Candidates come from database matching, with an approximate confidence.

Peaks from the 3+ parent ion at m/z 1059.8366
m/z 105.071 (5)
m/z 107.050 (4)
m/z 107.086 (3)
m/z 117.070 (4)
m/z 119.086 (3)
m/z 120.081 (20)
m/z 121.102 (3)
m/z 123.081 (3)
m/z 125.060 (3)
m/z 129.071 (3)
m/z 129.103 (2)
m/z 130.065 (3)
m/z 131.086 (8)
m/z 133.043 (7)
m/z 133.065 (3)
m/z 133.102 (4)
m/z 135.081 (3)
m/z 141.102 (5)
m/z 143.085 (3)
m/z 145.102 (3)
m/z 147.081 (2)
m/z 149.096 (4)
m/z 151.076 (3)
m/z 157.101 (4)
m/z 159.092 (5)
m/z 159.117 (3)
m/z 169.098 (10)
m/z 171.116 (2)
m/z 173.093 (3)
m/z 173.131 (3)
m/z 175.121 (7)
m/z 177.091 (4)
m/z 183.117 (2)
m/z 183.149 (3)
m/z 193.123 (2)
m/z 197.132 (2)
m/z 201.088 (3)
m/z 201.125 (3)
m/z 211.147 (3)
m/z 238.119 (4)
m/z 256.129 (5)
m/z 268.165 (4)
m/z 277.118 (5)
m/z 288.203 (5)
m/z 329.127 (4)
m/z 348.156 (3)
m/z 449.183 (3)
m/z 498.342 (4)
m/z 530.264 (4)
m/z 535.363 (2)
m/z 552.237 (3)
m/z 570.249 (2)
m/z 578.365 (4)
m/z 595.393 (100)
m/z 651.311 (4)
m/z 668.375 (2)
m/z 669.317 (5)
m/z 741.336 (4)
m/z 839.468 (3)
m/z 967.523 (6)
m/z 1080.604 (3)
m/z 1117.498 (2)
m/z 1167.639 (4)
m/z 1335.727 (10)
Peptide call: AEGGSPAVFDWFFEAAC[Carbamidomethyl]PASLQEDPPILR (90%)
Molecular formula: C145H209N35O44S | Monoisotopic mass: 3176.4913 Da | Precursor mass error: -1.1 ppm | Protein match: DENN domain-containing protein 1C (DENND1C, Q8IV53) | Location: 5-33 | Precursor neutral mass: 3176.488 Da
Marked peaks: y(5)+ 595.39, imm(F) 120.08, int PA 169.10, y(12)+ 1335.73, y(1)+ 175.12, imm(C(cam)) 133.04, y(8)+ 967.52, int FE 277.12, int SPA 256.13, y(2)+ 288.20, b(8)+ 669.32, int PA-CO 141.10, imm(W) 159.09, int SPA-H2O 238.12, y(4)+ 498.34, y(5)-NH3+ 578.37, y(10)+ 1167.64, int PAV 268.17, int PAVFD 530.26, b(8)-H2O+ 651.31, int AC[Carbamidomethyl]P 329.13, int SL 201.13, a(2)+ 173.09, int FDW 449.18, b(2)+ 201.09, y(9)+ 1080.60, int FEA 348.16, int PI-CO 183.15, y(7)+ 839.47, int PI 211.15, b(7)-H2O+ 552.24, b(11)+ 1117.50, y(12)++ 668.38, b(7)+ 570.25

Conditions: Species of origin: Homo sapiens. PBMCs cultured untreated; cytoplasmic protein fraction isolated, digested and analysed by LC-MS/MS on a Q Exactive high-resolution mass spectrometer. The digestion used trypsin. The data were collected using HCD fragmentation.